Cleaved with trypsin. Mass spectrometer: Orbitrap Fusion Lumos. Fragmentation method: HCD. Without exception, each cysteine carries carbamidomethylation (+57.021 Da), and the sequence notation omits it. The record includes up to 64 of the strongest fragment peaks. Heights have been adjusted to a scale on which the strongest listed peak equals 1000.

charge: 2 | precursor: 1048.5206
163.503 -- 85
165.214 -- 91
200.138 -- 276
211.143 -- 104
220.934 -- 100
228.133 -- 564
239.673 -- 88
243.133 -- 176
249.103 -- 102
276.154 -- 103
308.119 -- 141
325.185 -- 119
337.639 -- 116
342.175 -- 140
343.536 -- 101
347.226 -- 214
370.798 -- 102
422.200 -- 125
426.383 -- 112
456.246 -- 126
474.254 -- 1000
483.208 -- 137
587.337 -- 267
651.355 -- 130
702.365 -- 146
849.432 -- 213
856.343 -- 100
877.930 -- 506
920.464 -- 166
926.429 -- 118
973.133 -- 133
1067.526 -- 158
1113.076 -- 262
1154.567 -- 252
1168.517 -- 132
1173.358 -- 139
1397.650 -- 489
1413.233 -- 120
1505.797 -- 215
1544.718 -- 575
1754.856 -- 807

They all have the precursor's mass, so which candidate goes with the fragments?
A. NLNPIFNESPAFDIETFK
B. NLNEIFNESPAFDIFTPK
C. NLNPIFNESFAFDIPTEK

C

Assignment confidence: very strong
Peak identities:
474.254 y4
1754.856 y15
1544.718 y13
228.133 b2
877.930 y15²⁺
1397.650 y12
200.138 a2
587.337 y5
1154.567 y10
849.432 y7
920.464 y8
1067.526 y9
702.365 y6
342.175 b3
456.246 y4-H2O
422.200 b4-NH3
325.185 int(LNP)
211.143 int(PI)
276.154 y2